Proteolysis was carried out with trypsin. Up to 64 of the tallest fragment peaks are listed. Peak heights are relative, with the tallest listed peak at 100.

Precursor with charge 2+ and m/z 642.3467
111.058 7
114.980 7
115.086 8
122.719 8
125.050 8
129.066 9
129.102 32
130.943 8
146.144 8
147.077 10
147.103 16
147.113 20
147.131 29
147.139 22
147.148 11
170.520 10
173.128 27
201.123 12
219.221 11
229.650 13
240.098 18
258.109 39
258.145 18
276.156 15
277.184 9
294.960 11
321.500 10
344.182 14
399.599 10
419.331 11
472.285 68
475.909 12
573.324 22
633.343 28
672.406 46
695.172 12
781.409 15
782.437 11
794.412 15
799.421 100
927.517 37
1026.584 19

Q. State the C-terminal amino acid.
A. K, that is, lysine.

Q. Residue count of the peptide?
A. 11 residues.

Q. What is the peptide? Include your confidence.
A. EQVKPETPVEK, 0.99

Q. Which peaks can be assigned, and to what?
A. 147.113: y1, 276.156: y2, 573.324: y5, 799.421: y7, 927.517: y8, 1026.584: y9, 258.109: b2, 129.102: y1-H2O, 258.145: y2-H2O, 781.409: y7-H2O, 240.098: b2-H2O, 794.412: b7-H2O, 633.343: prec-H2O²⁺

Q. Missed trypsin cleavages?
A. No, none.